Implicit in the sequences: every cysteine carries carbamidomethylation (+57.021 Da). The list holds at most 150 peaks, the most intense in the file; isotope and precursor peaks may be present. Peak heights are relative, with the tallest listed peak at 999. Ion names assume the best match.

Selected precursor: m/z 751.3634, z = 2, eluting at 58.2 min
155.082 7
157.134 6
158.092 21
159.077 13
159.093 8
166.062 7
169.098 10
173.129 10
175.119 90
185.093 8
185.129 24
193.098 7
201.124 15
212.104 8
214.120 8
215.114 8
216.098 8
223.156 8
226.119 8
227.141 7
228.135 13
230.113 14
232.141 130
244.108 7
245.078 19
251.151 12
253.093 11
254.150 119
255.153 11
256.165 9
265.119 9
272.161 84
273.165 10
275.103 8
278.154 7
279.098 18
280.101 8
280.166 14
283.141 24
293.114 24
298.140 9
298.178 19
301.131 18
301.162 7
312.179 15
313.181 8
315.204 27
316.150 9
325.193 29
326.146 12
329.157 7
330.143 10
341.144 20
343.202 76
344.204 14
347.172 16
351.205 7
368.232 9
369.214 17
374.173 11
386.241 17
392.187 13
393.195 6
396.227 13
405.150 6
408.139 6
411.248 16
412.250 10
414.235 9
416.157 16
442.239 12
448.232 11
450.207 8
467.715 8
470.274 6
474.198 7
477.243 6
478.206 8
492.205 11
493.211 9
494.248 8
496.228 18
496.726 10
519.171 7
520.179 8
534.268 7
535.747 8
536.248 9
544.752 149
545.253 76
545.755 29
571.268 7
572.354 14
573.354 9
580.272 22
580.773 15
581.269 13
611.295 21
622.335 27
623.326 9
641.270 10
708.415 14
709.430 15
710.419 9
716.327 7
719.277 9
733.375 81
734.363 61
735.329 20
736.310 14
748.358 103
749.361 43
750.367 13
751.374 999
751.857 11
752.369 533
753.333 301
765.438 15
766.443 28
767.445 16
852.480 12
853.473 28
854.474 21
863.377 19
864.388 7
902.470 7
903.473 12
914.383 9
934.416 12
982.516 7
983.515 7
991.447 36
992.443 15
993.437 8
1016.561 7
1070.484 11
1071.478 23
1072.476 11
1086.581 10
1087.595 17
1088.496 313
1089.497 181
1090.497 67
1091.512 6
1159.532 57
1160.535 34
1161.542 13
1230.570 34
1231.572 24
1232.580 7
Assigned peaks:
175.119,y1
448.232,y3
611.295,y4
748.358,y5
863.377,y6
934.416,y7
467.715,y7^2
991.447,y8
496.228,y8^2
1088.496,y9
544.752,y9^2
1159.532,y10
580.272,y10^2
1230.570,y11
159.077,b2
272.161,b3
343.202,b4
414.235,b5
158.092,y1-NH3
1070.484,y9-H2O
1071.478,y9-NH3
535.747,y9-H2O^2
571.268,y10-H2O^2
254.150,b3-H2O
396.227,b5-H2O
315.204,a4
386.241,a5
155.082,int. PG
157.134,int. LA-CO
169.098,int. AP
173.129,int. SL-CO
185.129,int. LA
201.124,int. SL
226.119,int. APG
253.093,int. DH
256.165,int. LAA
301.131,int. HY
341.144,int. PGAD
416.157,int. DHY
478.206,int. PGADH
641.270,int. PGADHY
255.153,b3-H2O iso1
273.165,b3 iso1
344.204,b4 iso1
496.726,y8^2 iso1
536.248,y9-H2O^2 iso1
545.253,y9^2 iso1
545.755,y9^2 iso2
580.773,y10^2 iso1
749.361,y5 iso1
750.367,y5 iso2
864.388,y6 iso1
992.443,y8 iso1
1072.476,y9-NH3 iso1
1089.497,y9 iso1
1090.497,y9 iso2
1160.535,y10 iso1
1161.542,y10 iso2
1231.572,y11 iso1
1232.580,y11 iso2
Candidate sequences:
  ASLAAPGADHYCLR 0.99
Formula: C64H100N20O20S | Calculated mass: 1500.7143 Da | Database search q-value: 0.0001 | Source protein: T-complex protein 1 subunit delta (692795, Q2F6C4) | Organism: Bombyx mori | Observed mass: 1500.712 Da

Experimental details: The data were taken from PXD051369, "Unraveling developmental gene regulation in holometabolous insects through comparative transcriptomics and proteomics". Sample species: Bombyx mori. Sample conditions: material: whole animal; time: egg, freshly laid (white); stage: egg. Proteins were cut into peptides with trypsin. Fragmentation was carried out by HCD, with Orbitrap Exploris 480 as the instrument.